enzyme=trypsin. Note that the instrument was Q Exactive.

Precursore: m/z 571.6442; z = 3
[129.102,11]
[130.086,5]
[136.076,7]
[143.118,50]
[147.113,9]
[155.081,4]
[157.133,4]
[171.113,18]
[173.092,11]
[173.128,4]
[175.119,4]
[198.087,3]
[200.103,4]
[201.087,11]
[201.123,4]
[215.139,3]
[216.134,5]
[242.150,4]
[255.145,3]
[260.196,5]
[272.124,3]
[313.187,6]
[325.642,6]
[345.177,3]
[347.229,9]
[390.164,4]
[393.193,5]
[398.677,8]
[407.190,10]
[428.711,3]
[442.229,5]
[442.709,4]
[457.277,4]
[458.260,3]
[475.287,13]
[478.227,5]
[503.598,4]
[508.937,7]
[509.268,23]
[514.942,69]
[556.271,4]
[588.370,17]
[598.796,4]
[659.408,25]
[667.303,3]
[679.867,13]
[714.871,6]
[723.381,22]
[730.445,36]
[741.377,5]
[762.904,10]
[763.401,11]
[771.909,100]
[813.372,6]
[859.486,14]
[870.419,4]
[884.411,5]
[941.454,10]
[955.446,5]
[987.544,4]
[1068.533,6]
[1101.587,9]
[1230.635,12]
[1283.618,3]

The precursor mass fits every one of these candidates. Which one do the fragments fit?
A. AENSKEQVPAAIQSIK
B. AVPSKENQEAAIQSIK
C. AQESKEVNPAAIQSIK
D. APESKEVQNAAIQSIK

The answer is B, AVPSKENQEAAIQSIK.

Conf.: 99%
Ions assigned: [(129.102, "y1-H2O"), (130.086, "y1-NH3"), (143.118, "a2"), (147.113, "y1"), (171.113, "b2"), (173.092, "EA-CO internal"), (173.128, "SI-CO internal"), (201.087, "EA internal"), (201.123, "SI internal"), (216.134, "SK internal"), (242.150, "b5++"), (260.196, "y2"), (272.124, "EAA internal"), (313.187, "PSK internal"), (345.177, "SKE internal"), (347.229, "y3"), (442.229, "PSKE internal"), (457.277, "y4-H2O"), (458.260, "y4-NH3"), (475.287, "y4"), (514.942, "y14+++"), (556.271, "PSKEN internal"), (588.370, "y5"), (659.408, "y6"), (679.867, "y12++"), (714.871, "y13-NH3++"), (723.381, "y13++"), (730.445, "y7"), (762.904, "y14-H2O++"), (763.401, "y14-NH3++"), (771.909, "y14++"), (859.486, "y8"), (987.544, "y9"), (1101.587, "y10"), (1230.635, "y11")]